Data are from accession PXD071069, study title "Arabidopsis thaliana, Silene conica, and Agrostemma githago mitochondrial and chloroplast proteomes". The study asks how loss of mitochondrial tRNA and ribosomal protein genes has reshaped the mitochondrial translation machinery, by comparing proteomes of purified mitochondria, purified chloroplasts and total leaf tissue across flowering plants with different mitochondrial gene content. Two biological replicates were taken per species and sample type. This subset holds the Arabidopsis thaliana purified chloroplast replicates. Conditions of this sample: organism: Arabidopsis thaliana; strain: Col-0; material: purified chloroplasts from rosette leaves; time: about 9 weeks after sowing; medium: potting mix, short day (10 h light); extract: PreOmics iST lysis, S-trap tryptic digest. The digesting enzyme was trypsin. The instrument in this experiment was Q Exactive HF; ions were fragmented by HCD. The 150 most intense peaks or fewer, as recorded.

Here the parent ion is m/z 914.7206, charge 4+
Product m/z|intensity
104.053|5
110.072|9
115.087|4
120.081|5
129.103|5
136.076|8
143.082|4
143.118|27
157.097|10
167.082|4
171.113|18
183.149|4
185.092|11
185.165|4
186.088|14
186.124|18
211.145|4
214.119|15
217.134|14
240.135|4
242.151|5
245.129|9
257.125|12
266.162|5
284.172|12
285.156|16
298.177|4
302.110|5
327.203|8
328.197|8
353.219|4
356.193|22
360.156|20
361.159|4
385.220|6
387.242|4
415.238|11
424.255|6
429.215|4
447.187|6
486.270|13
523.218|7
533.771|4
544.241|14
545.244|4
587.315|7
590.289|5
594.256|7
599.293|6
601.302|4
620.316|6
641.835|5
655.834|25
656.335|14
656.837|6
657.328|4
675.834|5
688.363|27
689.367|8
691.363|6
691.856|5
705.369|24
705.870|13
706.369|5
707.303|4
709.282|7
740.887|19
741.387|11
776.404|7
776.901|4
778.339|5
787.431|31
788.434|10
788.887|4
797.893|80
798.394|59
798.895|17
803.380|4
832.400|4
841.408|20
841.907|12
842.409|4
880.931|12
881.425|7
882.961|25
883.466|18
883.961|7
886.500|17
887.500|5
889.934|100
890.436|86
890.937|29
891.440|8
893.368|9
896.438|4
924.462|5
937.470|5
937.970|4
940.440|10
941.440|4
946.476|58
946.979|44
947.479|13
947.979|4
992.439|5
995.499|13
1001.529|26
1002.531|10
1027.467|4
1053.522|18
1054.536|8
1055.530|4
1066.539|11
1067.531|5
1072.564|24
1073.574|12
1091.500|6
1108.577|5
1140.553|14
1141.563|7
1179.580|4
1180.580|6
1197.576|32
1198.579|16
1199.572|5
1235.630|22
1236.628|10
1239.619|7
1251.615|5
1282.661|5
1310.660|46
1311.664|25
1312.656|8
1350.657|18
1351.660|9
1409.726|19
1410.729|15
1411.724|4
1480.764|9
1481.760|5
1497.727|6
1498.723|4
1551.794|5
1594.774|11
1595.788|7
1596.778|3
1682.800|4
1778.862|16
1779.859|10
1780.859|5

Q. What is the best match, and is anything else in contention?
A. AVMLADMAHISGLVAANVIPSPFDYADVVTTTTHK
Probability correct: 99%

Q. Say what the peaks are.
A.
  889.934 y16^2+
  890.436 y16^2+ isotope
  797.893 y14^2+
  798.394 y14^2+ isotope
  946.476 y17^2+
  1310.660 b13
  946.979 y17^2+ isotope
  1197.576 b12
  787.431 y7
  890.937 y16^2+ 2nd isotope
  688.363 y6
  143.118 a2
  1001.529 y9
  655.834 b13^2+
  1311.664 b13 isotope
  882.961 b18^2+
  705.369 b14^2+
  1072.564 y10
  356.193 internal VAAN
  1235.630 y11
  360.156 internal PFD
  841.408 y15^2+
  740.887 b15^2+
  1409.726 b14
  171.113 b2
  186.124 internal NV-28
  1053.522 b10
  883.466 b18^2+ isotope
  1350.657 y12
  886.500 y8
  798.895 y14^2+ 2nd isotope
  285.156 y5-18^2+
  1198.579 b12 isotope
  1778.862 y16
  1410.729 b14 isotope
  214.119 internal NV
  1140.553 b11
  186.088 internal AN
  544.241 internal PSPFD
  656.335 b13^2+ isotope
  217.134 internal PF-28
  705.870 b14^2+ isotope
  486.270 b5
  947.479 y17^2+ 2nd isotope
  257.125 internal AAN
  841.907 y15^2+ isotope
  284.172 y2
  880.931 y16-18^2+
  1073.574 y10 isotope
  1594.774 y14
  741.387 b15^2+ isotope
  185.092 internal PS
  415.238 b4
  940.440 b9
  1236.628 y11 isotope
  157.097 internal PS-28
  1779.859 y16 isotope
  1002.531 y9 isotope
  788.434 y7 isotope
  245.129 internal PF
  1480.764 b15
  1351.660 y12 isotope
  110.072 H immonium
  891.440 y16^2+ 3rd isotope
  1312.656 b13 2nd isotope
  689.367 y6 isotope
  327.203 internal NVI
  136.076 Y immonium
  1595.788 y14 isotope
  587.315 y5
  776.404 b16^2+
  709.282 internal PFDYAD
  594.256 internal PFDYA
  523.218 internal PFDY
  1141.563 b11 isotope
  881.425 y16-18^2+ isotope
  883.961 b18^2+ 2nd isotope
  599.293 b12^2+
  424.255 internal NVIP
  385.220 y3
  1497.727 y13
  656.837 b13^2+ 2nd isotope
  447.187 internal SPFD
  590.289 b12-18^2+
  1199.572 b12 2nd isotope
  937.470 y17-18^2+
  1481.760 b15 isotope
  104.053 M immonium
  1780.859 y16 2nd isotope
  266.162 y2-18
  120.081 F immonium
  1282.661 a13
  706.369 b14^2+ 2nd isotope
  675.834 y12^2+
  1551.794 b16
  887.500 y8 isotope
  129.103 y1-18
  242.151 internal VAA
  167.082 internal PS-18
  707.303 internal PSPFDY
  183.149 internal IP-28
  788.887 y14-18^2+
  387.242 a4
  947.979 y17^2+ 3rd isotope
  937.970 y17-18^2+ isotope
  1411.724 b14 2nd isotope
  115.087 internal AA-28
  803.380 b8
  1498.723 y13 isotope
  211.145 internal IP
  361.159 internal PFD isotope
  832.400 y15-18^2+
  298.177 internal IPS
  601.302 b6
  143.082 internal AA
  545.244 internal PSPFD isotope
  776.901 b16^2+ isotope
  941.440 b9 isotope
  842.409 y15^2+ 2nd isotope
  429.215 internal PSPF
  1596.778 y14 2nd isotope

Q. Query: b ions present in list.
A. b2, b4, b5, b6, b8, b9, b10, b11, b12, b13, b14, b15, b16 and b18.

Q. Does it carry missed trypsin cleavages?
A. Zero.